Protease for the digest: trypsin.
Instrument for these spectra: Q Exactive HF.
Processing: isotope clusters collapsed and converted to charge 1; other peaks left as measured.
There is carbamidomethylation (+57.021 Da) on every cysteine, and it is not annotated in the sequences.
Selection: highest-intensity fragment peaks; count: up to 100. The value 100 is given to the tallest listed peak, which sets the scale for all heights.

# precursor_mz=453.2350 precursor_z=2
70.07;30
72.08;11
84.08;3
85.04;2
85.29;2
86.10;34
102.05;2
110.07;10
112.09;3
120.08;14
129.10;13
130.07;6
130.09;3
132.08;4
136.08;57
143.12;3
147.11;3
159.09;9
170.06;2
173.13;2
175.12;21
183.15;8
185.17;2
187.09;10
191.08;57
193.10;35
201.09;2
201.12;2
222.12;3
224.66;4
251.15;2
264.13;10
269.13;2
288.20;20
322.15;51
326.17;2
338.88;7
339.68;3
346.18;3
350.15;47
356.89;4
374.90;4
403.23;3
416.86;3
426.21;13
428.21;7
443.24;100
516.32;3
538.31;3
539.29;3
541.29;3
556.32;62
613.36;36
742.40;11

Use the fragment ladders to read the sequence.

The precursor's neutral mass is 904.455 Da, given m/z 453.2350 and charge 2+.

y ladder as read from the C-terminus, with water plus a proton (19.018) as the base:
y1 175.12: +156.10 = R
y3 346.18: +171.06 = a gap that could be G + N
y4 443.24: +97.06 = P
y5 556.32: +113.08 = L/I
y6 742.40: +186.08 = W
The whole peptide (MH+) lies 163.06 above the last y ion, matching Y

Combined: YWLP[171.06]R. These steps give only the mass of each gap. L = Leu or Ile.

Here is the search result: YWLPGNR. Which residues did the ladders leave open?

The gap of 171.06 is GN, calculated 171.064.
Peptide mass: 904.456 Da (calculated).

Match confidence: confident
Fragment matches:
ion	m/z
y1	175.12
y3	346.18
y4	443.24
y4++	222.12
y5	556.32
y6	742.40
b2	350.15
y4-NH3	426.21
y5-NH3	539.29
a2	322.15
PGN internal	269.13
Imm-P	70.07
Imm-L/I	86.10
Imm-R-NH3	112.09
Imm-Y	136.08
Imm-W	159.09